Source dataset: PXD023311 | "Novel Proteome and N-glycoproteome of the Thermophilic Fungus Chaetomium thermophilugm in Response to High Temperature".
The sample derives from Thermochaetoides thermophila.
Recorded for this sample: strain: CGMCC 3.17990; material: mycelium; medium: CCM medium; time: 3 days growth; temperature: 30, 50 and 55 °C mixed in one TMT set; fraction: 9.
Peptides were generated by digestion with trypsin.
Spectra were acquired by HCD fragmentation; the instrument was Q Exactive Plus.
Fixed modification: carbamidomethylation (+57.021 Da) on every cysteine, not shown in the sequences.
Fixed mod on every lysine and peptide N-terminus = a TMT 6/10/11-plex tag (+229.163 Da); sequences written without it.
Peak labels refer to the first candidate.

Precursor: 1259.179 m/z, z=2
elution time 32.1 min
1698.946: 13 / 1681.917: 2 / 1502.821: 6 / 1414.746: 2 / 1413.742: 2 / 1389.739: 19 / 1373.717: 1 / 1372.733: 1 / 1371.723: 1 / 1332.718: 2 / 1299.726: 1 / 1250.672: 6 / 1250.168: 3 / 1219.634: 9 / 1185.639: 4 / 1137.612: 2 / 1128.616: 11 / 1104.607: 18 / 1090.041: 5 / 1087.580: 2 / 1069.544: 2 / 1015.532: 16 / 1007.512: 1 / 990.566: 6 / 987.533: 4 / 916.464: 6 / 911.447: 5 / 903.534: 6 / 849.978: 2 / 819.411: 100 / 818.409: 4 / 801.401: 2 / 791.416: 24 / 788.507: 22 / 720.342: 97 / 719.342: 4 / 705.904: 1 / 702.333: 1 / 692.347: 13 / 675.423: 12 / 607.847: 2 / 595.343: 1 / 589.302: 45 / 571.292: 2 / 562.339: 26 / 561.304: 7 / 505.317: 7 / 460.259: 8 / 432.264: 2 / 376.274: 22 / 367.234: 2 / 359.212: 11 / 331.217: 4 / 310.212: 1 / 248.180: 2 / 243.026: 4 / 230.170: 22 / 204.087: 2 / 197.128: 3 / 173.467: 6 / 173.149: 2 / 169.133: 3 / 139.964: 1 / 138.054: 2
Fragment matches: 169.133: int. VP-CO; 197.128: int. VP; 230.170: cleaved tag; 310.212: int. PVI; 331.217: a1; 359.212: b1; 367.234: int. PVIG; 376.274: y1; 432.264: a2; 460.259: b2; 505.317: y2; 561.304: a3; 562.339: y3; 571.292: b3-H2O; 589.302: b3; 595.343: int. PVIGID; 675.423: y4; 692.347: a4; 702.333: b4-H2O; 720.342: b4; 788.507: y5; 791.416: a5; 801.401: b5-H2O; 819.411: b5; 849.978: y14 2+; 903.534: y6; 916.464: b6; 987.533: a7; 990.566: y7; 1015.532: b7; 1087.580: y8-NH3; 1104.607: y8; 1128.616: b8; 1185.639: b9; 1219.634: y9; 1250.168: prec-H2O 2+; 1250.672: prec-NH3 2+; 1332.718: y10; 1371.723: y11-H2O; 1372.733: y11-H2O iso1; 1389.739: y11; 1413.742: b11; 1414.746: b11 iso1; 1502.821: y12; 1681.917: y14-NH3; 1698.946: y14
Peptide: ETEMVPVIGIDNSDLLGEK
Posterior probability: 0.99
Other candidates: nothing close
Chemical formula: C104[13C]8H187N23[15N]2O37S | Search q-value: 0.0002 | Protein match: Aminopeptidase-like protein (CTHT_0065300, G0SG74) | Precursor neutral mass: 2516.343 Da